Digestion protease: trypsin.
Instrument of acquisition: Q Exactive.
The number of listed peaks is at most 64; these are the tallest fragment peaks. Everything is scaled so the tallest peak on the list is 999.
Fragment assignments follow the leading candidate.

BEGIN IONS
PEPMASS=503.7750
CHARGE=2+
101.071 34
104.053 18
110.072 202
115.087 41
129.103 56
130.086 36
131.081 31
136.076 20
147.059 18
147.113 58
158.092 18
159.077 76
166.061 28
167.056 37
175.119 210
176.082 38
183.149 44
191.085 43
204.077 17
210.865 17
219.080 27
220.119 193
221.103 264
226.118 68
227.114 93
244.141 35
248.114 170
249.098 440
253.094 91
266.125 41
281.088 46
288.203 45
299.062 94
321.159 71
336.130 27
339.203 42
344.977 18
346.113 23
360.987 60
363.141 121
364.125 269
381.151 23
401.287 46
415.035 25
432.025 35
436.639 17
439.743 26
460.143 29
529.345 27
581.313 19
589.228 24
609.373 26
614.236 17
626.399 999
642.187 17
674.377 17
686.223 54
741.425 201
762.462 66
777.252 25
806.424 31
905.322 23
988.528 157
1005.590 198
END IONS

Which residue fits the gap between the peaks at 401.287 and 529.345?
The gap equals 128.058 and corresponds to glutamine (Q), which has a residue mass of 128.059.

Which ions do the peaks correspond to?
| m/z | ion |
|---|---|
| 175.119 | y1 +R |
| 288.203 | y2 +L |
| 401.287 | y3 +L |
| 529.345 | y4 +Q |
| 626.399 | y5 +P |
| 741.425 | y6 +D |
| 439.743 | y7(2+) +H |
| 266.125 | b2 +QH |
| 381.151 | b3 +D |
| 158.092 | y1-17 |
| 609.373 | y5-17 |
| 248.114 | b2-18 |
| 249.098 | b2-17 |
| 363.141 | b3-18 |
| 364.125 | b3-17 |
| 101.071 | a1 |
| 226.118 | int(PQ) |
| 253.094 | int(HD) |
| 339.203 | int(PQL) |
| 110.072 | immonium H |

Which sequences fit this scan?
- QHDPQLLR (confident, 99%)

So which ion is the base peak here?
The m/z 626.399 peak is y5, meaning the last 5 residues (PQLLR), charge 1+.

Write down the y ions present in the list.
y1, y2, y3, y4, y5, y6 and y7.

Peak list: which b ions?
b2 and b3.

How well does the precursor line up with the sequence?
Since the calculated m/z is 503.7751, the error works out to -0.1 ppm.